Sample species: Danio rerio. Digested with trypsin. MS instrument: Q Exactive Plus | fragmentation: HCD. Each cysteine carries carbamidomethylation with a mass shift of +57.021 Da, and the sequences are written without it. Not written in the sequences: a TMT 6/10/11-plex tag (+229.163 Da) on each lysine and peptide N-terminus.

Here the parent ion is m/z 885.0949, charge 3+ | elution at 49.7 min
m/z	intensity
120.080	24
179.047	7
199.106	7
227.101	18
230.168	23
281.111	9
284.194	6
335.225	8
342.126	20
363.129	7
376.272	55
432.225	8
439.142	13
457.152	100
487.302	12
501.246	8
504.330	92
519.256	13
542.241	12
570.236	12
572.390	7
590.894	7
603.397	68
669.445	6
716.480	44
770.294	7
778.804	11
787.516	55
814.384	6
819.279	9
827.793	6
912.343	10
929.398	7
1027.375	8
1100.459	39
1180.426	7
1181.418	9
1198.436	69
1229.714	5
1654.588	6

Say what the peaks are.
199.106 → internal PE-CO
227.101 → internal PE
230.168 → tag ion
284.194 → internal IVA
342.126 → internal PED
376.272 → y1+
432.225 → b2+
457.152 → internal PEDD
487.302 → y2-NH3+
501.246 → b3-H2O+
504.330 → y2+
519.256 → b3+
570.236 → internal PEDDI
603.397 → y3+
716.480 → y4+
787.516 → y5+
912.343 → b6+
929.398 → b7-H3PO4+
1027.375 → b7+
1100.459 → b9-H3PO4+
1180.426 → b9-H2O+
1181.418 → b9-NH3+
1198.436 → b9+
1229.714 → y9+
1654.588 → b13+

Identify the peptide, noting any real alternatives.
SDSPS(ph)EDGNPEDDIVALVQK
Probability: 85%
Next best: SDS(ph)PSEDGNPEDDIVALVQK 10%

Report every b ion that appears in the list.
b2, b3, b6, b7, b9 and b13.

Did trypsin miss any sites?
There are none.

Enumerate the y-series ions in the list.
y1, y2, y3, y4, y5 and y9.

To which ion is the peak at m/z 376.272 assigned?
At m/z 376.272: y1+, corresponding to the last residue (K), charge 1+.